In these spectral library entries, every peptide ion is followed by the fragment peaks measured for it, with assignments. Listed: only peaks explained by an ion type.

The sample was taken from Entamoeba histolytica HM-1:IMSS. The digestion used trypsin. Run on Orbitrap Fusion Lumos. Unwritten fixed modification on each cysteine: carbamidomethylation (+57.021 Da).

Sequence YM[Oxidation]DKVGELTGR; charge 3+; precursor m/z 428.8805
1. 136.076; 1.000 (immonium Y)
2. 175.119; 0.168 (y1)
3. 232.140; 0.086 (y2)
4. 333.188; 0.299 (y3)
5. 407.547; 0.097 (parent-CH4SO^3+)
6. 446.272; 0.180 (y4)
7. 487.765; 0.077 (y9^2+)
8. 529.289; 0.067 (y10-CH4SO^2+)
9. 561.285; 0.164 (y10^2+)
10. 575.316; 0.064 (y5)
11. 632.336; 0.436 (y6)
12. 731.403; 0.238 (y7)
Confidence in the match: 99%

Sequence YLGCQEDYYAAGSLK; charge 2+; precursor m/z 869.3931
1. 190.064; 0.061 (GC-CO internal)
2. 218.059; 0.145 (GC internal)
3. 249.160; 1.000 (a2)
4. 258.108; 0.054 (QE internal)
5. 260.197; 0.075 (y2)
6. 277.155; 0.312 (b2)
7. 289.096; 0.074 (CQ internal)
8. 331.144; 0.043 (LGC internal)
9. 334.176; 0.095 (b3)
10. 346.118; 0.070 (GCQ internal)
11. 347.229; 0.064 (y3)
12. 404.250; 0.263 (y4)
13. 475.161; 0.033 (GCQE internal)
14. 475.288; 0.272 (y5)
15. 546.324; 0.346 (y6)
16. 613.787; 0.056 (y11-H2O^2+)
17. 709.387; 0.285 (y7)
18. 872.450; 0.237 (y8)
19. 987.476; 0.293 (y9)
20. 1098.510; 0.059 (y10-H2O)
21. 1116.520; 0.359 (y10)
22. 1226.568; 0.052 (y11-H2O)
23. 1227.554; 0.179 (y11-NH3)
24. 1244.580; 0.260 (y11)
25. 1404.605; 0.079 (y12)
26. 1443.615; 0.045 (y13-H2O)
27. 1461.630; 0.542 (y13)
Confidence in the match: 99%

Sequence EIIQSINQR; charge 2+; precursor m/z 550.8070
1. 175.119; 0.323 (y1)
2. 215.139; 0.914 (a2)
3. 225.123; 0.125 (b2-H2O)
4. 243.134; 0.411 (b2)
5. 364.195; 0.128 (y6-H2O^2+)
6. 417.220; 0.195 (y3)
7. 530.303; 0.203 (y4)
8. 617.336; 0.992 (y5)
9. 728.367; 0.319 (y6-NH3)
10. 745.394; 1.000 (y6)
11. 858.477; 0.693 (y7)
Confidence in the match: 99%

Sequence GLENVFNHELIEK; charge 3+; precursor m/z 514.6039
1. 171.113; 1.000 (b2)
2. 258.144; 0.675 (y2-H2O)
3. 276.155; 0.730 (y2)
4. 389.240; 0.286 (y3)
5. 441.737; 0.351 (y7^2+)
6. 502.323; 0.317 (y4)
7. 564.807; 0.305 (y9^2+)
8. 621.827; 0.297 (y10^2+)
9. 622.326; 0.362 (y10^2+ 13C)
10. 631.366; 0.385 (y5)
11. 677.340; 0.439 (y11-H2O^2+)
12. 686.351; 0.382 (y11^2+)
13. 768.421; 0.300 (y6)
14. 882.465; 0.504 (y7)
15. 1029.535; 0.730 (y8)
Confidence in the match: 99%